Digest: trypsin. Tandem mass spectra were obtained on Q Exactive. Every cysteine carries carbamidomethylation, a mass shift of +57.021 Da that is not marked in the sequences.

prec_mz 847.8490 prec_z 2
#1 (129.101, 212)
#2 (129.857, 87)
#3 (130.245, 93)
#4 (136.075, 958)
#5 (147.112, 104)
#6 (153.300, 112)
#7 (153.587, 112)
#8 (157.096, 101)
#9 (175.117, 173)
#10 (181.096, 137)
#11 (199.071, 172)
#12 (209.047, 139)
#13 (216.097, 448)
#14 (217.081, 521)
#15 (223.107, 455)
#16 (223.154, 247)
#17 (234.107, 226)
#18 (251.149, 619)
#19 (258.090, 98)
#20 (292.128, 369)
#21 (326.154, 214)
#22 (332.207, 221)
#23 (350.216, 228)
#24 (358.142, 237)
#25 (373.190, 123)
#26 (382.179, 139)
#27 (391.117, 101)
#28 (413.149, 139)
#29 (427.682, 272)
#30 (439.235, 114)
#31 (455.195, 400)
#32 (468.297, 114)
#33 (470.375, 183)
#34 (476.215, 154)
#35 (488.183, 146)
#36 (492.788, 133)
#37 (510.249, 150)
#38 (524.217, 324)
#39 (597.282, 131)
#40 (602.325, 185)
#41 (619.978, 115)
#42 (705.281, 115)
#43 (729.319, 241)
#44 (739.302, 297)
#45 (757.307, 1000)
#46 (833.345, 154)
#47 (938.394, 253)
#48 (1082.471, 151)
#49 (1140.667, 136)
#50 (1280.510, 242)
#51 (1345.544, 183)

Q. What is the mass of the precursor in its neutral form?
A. 1693.683 Da, which is the difference m/z − 1.00728 multiplied by 2.

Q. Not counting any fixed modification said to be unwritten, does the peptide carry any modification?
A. The answer is no.

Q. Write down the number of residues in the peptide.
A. A total of 14 residues.

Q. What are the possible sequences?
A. HLVCSCPPMESYQS, high, 99%

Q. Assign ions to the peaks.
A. 234.107 -> y2; 938.394 -> y8; 251.149 -> b2; 350.216 -> b3; 510.249 -> b4; 597.282 -> b5; 757.307 -> b6; 427.682 -> b7++; 476.215 -> b8++; 1082.471 -> b9; 216.097 -> y2-H2O; 217.081 -> y2-NH3; 332.207 -> b3-H2O; 739.302 -> b6-H2O; 1280.510 -> b11-H2O; 223.154 -> a2; 729.319 -> a6; 258.090 -> int(CP); 292.128 -> int(YQ); 326.154 -> int(PPM); 358.142 -> int(PME); 373.190 -> int(LVC); 455.195 -> int(PPME); 136.075 -> imm. Y

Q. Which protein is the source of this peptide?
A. Glycine dehydrogenase (decarboxylating) (gcvP, A0A0K2G6R6), residues 949 to 962.